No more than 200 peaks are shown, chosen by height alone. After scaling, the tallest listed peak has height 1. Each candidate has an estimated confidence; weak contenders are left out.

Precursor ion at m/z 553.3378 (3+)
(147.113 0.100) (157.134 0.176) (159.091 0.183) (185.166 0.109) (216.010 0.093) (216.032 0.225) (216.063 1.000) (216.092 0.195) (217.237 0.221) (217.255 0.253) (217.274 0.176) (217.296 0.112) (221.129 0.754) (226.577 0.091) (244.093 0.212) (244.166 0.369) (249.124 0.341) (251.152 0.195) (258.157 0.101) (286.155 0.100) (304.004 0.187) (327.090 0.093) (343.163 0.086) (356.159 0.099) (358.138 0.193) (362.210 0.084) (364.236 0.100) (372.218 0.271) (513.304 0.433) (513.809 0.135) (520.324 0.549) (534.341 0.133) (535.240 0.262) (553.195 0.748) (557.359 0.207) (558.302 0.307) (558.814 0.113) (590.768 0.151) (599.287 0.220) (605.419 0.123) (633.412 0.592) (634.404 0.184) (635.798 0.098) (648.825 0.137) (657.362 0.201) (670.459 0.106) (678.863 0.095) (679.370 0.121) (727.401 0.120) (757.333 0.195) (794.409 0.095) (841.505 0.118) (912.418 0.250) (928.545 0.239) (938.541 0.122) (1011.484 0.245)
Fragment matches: y1 = 147.113 | y2 = 244.166 | b2 = 251.152 | internal PSGN = 356.159 | b3 = 364.236 | y10^2+ = 513.304 | y10^2+ 13C = 513.809 | b5 = 520.324 | y5 = 557.359 | b6 = 633.412 | y6 = 670.459 | y8 = 841.505 | y9 = 928.545
Sequences that fit: {"HLLVGLPSGNILSLPK": 0.99}
Mods: none; Calculated mass: 1656.9927 Da; Intensity explained: 26%; Cleavages seen: 10 of 15; Protein: ER membrane protein complex subunit 1 (emc1, A0A8M9PDY1); Taxon: Danio rerio; Observed mass: 1656.992 Da; Stretches of unproven order: H1-L2, V4-G5, G9-N10, L12-L14

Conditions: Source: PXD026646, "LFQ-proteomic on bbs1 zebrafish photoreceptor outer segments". The sample was taken from Danio rerio. Experimental condition: material: photoreceptor outer segments (retina); genotype: bbs1 knockout; time: adult, 5 months; extract: sucrose gradient enriched outer segments. Proteolysis was carried out with trypsin. Measured on Q Exactive HF (HCD).